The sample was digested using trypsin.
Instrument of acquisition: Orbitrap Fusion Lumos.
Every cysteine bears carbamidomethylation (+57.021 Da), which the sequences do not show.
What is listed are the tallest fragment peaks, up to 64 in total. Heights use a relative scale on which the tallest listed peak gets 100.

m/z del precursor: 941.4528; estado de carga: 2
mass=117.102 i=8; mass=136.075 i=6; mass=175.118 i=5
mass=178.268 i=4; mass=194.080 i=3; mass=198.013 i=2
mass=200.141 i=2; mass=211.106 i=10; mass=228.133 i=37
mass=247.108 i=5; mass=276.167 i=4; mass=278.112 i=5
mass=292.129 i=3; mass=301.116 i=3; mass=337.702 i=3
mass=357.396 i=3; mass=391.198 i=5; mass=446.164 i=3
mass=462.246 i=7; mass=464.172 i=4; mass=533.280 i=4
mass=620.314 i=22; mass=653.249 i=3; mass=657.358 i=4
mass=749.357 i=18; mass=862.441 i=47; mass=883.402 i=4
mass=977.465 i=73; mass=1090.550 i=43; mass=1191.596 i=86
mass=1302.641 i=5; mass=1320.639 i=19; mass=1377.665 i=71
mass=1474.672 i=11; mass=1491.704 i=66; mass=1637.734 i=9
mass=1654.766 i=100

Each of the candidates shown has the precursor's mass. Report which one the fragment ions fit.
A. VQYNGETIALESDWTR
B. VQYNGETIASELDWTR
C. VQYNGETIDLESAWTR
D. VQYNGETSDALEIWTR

C.

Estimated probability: 0.99
Fragment annotation:
ion	m/z
y1 +R	175.118
y2 +T	276.167
y3 +W	462.246
y4 +A	533.280
y5 +S	620.314
y6 +E	749.357
y7 +L	862.441
y8 +D	977.465
y9 +I	1090.550
y10 +T	1191.596
y11 +E	1320.639
y12 +G	1377.665
y13 +N	1491.704
y14 +Y	1654.766
b2 +VQ	228.133
b3 +Y	391.198
y13-NH3	1474.672
y14-NH3	1637.734
y15-NH3²⁺	883.402
b2-NH3	211.106
a2	200.141
int(YN)	278.112
int(QY)	292.129
int(NGE)	301.116
immonium Y	136.075